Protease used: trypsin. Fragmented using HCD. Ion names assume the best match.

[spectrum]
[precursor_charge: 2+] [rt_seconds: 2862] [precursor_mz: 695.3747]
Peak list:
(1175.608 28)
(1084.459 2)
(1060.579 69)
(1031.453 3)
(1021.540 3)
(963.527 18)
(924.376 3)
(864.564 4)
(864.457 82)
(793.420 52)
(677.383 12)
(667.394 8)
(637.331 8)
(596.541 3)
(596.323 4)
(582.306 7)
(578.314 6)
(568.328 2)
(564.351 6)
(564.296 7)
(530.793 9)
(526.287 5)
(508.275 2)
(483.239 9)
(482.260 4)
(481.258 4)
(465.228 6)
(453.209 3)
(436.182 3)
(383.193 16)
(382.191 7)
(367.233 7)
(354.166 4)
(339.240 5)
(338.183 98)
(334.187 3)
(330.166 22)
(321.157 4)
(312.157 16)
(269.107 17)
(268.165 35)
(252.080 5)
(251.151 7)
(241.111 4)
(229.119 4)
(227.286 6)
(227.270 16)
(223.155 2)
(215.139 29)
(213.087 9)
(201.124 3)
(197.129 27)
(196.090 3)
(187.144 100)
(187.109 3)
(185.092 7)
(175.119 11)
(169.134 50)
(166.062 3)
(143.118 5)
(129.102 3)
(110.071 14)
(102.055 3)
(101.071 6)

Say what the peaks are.
y1: 175.119
y2: 338.183
y3: 453.209
y5: 637.331
y7: 793.420
y8: 864.457
y9: 963.527
y10: 1060.579
y10^2+: 530.793
y11: 1175.608
b2: 215.139
b3: 330.166
b5: 526.287
y2-17: 321.157
y3-17: 436.182
b2-18: 197.129
b3-18: 312.157
b5-18: 508.275
a2: 187.144
internal DP-28: 185.092
internal LD-28: 201.124
internal DP: 213.087
internal LD: 229.119
internal PVA: 268.165
internal PVAV: 367.233
internal DPVA: 383.193

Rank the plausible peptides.
TLDPVAVGALDYR, confident